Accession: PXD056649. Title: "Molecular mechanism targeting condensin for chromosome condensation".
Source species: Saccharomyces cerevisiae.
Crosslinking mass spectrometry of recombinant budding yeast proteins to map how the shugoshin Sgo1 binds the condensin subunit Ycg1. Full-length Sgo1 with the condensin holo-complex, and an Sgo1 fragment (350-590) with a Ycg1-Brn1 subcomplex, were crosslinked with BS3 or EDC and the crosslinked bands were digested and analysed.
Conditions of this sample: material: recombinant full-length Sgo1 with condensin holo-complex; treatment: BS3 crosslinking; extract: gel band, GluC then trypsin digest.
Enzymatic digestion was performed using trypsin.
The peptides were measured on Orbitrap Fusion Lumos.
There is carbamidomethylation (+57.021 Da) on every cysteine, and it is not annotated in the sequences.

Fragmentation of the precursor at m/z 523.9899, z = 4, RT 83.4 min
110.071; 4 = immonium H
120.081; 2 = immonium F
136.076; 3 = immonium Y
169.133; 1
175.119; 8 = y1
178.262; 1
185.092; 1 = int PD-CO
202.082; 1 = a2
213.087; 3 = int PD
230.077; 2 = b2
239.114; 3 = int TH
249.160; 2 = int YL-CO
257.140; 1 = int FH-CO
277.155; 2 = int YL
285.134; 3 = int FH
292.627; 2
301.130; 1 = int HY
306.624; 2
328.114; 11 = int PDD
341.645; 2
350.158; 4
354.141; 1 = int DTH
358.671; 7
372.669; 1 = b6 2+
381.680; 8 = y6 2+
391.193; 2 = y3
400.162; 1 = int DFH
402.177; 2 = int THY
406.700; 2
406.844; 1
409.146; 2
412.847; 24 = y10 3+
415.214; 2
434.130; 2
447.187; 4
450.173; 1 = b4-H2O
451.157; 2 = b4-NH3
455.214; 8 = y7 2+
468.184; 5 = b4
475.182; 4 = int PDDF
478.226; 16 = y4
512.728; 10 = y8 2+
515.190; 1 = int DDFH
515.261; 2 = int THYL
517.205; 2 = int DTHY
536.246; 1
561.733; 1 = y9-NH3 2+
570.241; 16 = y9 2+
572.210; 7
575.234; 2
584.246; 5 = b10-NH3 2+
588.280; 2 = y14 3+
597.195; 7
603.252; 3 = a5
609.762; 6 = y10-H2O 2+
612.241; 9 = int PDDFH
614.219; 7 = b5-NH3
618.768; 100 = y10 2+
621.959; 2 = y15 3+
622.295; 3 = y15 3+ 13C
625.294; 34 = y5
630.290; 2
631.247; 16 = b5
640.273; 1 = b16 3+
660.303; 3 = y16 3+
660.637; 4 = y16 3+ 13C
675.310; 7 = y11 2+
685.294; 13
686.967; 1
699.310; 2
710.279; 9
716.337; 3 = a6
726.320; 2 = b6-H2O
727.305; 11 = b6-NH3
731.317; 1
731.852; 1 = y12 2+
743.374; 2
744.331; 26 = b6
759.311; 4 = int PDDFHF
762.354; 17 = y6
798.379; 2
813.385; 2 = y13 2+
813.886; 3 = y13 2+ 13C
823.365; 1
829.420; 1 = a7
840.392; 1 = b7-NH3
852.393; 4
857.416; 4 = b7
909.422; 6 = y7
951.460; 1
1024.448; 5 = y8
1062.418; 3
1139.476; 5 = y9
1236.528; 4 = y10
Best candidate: NDTHYLLPDDFHFSTDR [very strong, 99%]
Modifications: none
Chemical formula: C93H129N25O31
Monoisotopic mass: 2091.9286 Da
Error: +0.9 ppm
Matched intensity: 83%
Bond coverage: 15 of 16
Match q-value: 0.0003
From protein: Condensin complex subunit 2 (BRN1, P38170)
Residues: 492-508
Species: Saccharomyces cerevisiae
Precursor neutral mass: 2091.930 Da